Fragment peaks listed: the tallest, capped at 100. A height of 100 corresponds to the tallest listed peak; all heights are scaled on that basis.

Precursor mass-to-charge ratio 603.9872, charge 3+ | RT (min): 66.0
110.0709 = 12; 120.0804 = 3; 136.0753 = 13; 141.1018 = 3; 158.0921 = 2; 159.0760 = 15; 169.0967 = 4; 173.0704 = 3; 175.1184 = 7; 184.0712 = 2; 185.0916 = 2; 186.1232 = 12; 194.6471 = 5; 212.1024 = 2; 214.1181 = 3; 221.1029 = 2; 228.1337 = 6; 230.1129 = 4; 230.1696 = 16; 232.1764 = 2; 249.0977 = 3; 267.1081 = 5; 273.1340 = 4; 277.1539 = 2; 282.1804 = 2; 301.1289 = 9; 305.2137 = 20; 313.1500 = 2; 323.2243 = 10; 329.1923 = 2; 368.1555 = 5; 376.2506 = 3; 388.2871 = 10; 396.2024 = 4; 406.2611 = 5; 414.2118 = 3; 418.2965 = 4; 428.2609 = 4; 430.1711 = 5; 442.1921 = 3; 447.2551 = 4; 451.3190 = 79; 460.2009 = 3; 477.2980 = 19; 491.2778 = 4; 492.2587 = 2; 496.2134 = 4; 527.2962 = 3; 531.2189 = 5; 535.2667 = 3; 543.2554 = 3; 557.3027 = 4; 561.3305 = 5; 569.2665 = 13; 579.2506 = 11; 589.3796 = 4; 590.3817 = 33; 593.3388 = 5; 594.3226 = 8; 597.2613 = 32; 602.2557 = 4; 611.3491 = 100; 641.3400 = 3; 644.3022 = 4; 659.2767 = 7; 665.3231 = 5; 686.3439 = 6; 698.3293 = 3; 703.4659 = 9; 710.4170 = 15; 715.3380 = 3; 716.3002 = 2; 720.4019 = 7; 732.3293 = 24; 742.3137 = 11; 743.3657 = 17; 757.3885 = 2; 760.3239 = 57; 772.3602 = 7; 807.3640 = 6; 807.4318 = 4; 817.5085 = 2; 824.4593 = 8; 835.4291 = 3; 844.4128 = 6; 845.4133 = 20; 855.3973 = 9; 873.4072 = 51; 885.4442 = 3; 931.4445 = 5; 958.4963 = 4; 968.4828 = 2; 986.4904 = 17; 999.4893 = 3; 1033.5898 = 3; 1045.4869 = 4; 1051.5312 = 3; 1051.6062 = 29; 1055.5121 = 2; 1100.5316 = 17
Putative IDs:
1) TGATEHYLINVC(cam)K(tmtpro) [99%]
Molecular formula: C73[13C]7H129N19[15N]2O24S | Calculated mass: 1808.9416 Da | Precursor mass error: -1.0 ppm | Cleavages seen: 10 of 12 | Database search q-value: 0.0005 | Measured neutral mass: 1808.940 Da | Order taken from the database: T1-G2, T4-E5
Peak assignments: {"451.3190": "y1", "611.3491": "y2", "710.4170": "y3", "824.4593": "y4", "159.0760": "b2", "230.1129": "b3", "460.2009": "b5", "597.2613": "b6", "760.3239": "b7", "873.4072": "b8", "986.4904": "b9", "1100.5316": "b10", "593.3388": "y2-H2O", "594.3226": "y2-NH3", "807.4318": "y4-NH3", "212.1024": "b3-H2O", "313.1500": "b4-H2O", "442.1921": "b5-H2O", "579.2506": "b6-H2O", "742.3137": "b7-H2O", "855.3973": "b8-H2O", "968.4828": "b9-H2O", "569.2665": "a6", "732.3293": "a7", "845.4133": "a8", "958.4963": "a9", "186.1232": "internal NV-CO", "214.1181": "internal NV", "228.1337": "internal IN", "249.0977": "internal EH-H2O", "267.1081": "internal EH", "273.1340": "internal HY-CO", "277.1539": "internal YL", "301.1289": "internal HY", "368.1555": "internal TEH", "414.2118": "internal HYL", "430.1711": "internal EHY", "527.2962": "internal HYLI", "531.2189": "internal TEHY", "543.2554": "internal EHYL", "110.0709": "H immonium", "136.0753": "Y immonium", "305.2137": "cleaved tag"}

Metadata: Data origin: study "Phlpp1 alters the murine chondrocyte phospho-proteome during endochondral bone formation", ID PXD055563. The sample under study is from Mus musculus. Sample conditions: material: chondrocytes; extract: total protein (unenriched); fraction: 12. Digested with trypsin. Acquired on Orbitrap Fusion Lumos.